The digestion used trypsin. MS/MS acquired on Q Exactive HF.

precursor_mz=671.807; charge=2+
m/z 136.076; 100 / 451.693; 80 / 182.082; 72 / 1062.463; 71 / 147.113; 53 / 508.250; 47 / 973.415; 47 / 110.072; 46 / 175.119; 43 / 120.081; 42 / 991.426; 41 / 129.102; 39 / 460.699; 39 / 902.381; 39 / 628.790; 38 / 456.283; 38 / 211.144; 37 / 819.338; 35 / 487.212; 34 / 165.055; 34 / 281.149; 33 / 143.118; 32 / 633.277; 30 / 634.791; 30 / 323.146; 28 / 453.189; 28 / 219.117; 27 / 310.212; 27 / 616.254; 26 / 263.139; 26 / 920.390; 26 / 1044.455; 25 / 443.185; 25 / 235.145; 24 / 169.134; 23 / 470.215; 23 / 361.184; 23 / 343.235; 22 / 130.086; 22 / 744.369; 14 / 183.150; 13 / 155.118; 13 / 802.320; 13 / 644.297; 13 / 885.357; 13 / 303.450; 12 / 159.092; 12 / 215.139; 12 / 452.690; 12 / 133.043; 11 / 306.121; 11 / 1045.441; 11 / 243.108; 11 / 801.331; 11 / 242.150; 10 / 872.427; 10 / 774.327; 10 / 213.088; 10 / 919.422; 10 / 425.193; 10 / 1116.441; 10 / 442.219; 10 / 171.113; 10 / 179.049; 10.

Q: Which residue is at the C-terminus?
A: Y = tyrosine.

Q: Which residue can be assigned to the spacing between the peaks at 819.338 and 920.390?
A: The observed gap, 101.052, agrees with the residue mass of threonine (T), 101.048.

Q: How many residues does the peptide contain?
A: 12 amino acid residues.

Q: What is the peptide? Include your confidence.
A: QGHFYGETAAVY - near certain, 99%

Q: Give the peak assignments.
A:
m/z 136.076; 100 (Y immonium) / 451.693; 80 (b8-H2O^2) / 182.082; 72 (y1) / 1062.463; 71 (b10) / 147.113; 53 (n/a) / 508.250; 47 (n/a) / 973.415; 47 (b9-H2O) / 110.072; 46 (H immonium) / 175.119; 43 (n/a) / 120.081; 42 (F immonium) / 991.426; 41 (b9) / 129.102; 39 (n/a) / 460.699; 39 (b8^2) / 902.381; 39 (b8-H2O) / 628.790; 38 (n/a) / 456.283; 38 (n/a) / 211.144; 37 (n/a) / 819.338; 35 (b7) / 487.212; 34 (b9-H2O^2) / 165.055; 34 (n/a) / 281.149; 33 (y2) / 143.118; 32 (AV-CO internal) / 633.277; 30 (b5) / 634.791; 30 (n/a) / 323.146; 28 (b3) / 453.189; 28 (b4-NH3) / 219.117; 27 (n/a) / 310.212; 27 (n/a) / 616.254; 26 (b5-NH3) / 263.139; 26 (y2-H2O) / 920.390; 26 (b8) / 1044.455; 25 (b10-H2O) / 443.185; 25 (n/a) / 235.145; 24 (n/a) / 169.134; 23 (n/a) / 470.215; 23 (b4) / 361.184; 23 (n/a) / 343.235; 22 (n/a) / 130.086; 22 (n/a) / 744.369; 14 (n/a) / 183.150; 13 (n/a) / 155.118; 13 (n/a) / 802.320; 13 (b7-NH3) / 644.297; 13 (n/a) / 885.357; 13 (n/a) / 303.450; 12 (n/a) / 159.092; 12 (n/a) / 215.139; 12 (n/a) / 452.690; 12 (n/a) / 133.043; 11 (n/a) / 306.121; 11 (b3-NH3) / 1045.441; 11 (b10-NH3) / 243.108; 11 (n/a) / 801.331; 11 (b7-H2O) / 242.150; 10 (AAV internal) / 872.427; 10 (n/a) / 774.327; 10 (n/a) / 213.088; 10 (n/a) / 919.422; 10 (n/a) / 425.193; 10 (n/a) / 1116.441; 10 (n/a) / 442.219; 10 (a4) / 171.113; 10 (AV internal) / 179.049; 10 (n/a).

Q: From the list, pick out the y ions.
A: y1 and y2.